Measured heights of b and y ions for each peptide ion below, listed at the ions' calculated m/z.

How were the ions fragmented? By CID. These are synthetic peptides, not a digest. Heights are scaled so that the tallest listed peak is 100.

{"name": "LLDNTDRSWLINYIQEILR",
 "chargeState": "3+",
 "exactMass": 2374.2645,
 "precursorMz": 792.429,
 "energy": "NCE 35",
 "mz_array": [288.203,342.202,386.240,401.287,414.714,456.245,458.230,467.771,524.793,530.330,551.270,557.293,581.335,607.812,637.877,658.388,664.354,672.320,721.375,771.472,774.433,802.907,828.421,852.483,859.449,909.997,915.453,923.478,934.536,960.521,988.000,1017.542,1044.542,1048.579,1075.055,1101.532,1131.598,1161.663,1214.616,1274.747,1327.700,1441.743,1604.807],
 "intensity_array": [7,5,2,7,1,1,2,2,9,19,10,3,7,30,19,50,28,5,26,47,100,13,4,2,20,4,5,14,24,4,13,7,27,46,19,31,2,10,17,5,6,2,2],
 "label": ["y2","b3","y6²⁺","y3","b7²⁺","b4","b8²⁺","y7²⁺","y8²⁺","y4","b9²⁺","b5","y9²⁺","b10²⁺","y10²⁺","y5","b11²⁺","b6","b12²⁺","y6","y12²⁺","b13²⁺","b7","y13²⁺","b14²⁺","y14²⁺","b8","b15²⁺","y7","y15²⁺","b16²⁺","y16²⁺","b17²⁺","y8","y17²⁺","b9","y18²⁺","y9","b10","y10","b11","b12","b13"]}

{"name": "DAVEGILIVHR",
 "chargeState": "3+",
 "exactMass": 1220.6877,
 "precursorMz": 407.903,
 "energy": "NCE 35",
 "mz_array": [175.119,187.071,262.669,286.140,312.178,319.211,375.753,411.246,415.182,468.785,472.204,518.319,524.330,553.838,585.288,637.414],
 "intensity_array": [5,22,2,10,3,5,3,3,1,83,2,100,5,3,1,3],
 "label": ["y1","b2","y4²⁺","b3","y2","y5²⁺","y6²⁺","y3","b4","y8²⁺","b5","y9²⁺","y4","y10²⁺","b6","y5"]}

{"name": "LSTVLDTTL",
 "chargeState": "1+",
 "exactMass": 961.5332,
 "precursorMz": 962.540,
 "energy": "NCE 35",
 "mz_array": [401.239,514.324,562.308,629.350,661.377,730.398,762.424,831.446,849.456],
 "intensity_array": [11,21,27,32,8,73,9,100,5],
 "label": ["b4","b5","y5","b6","y6","b7","y7","b8","y8"]}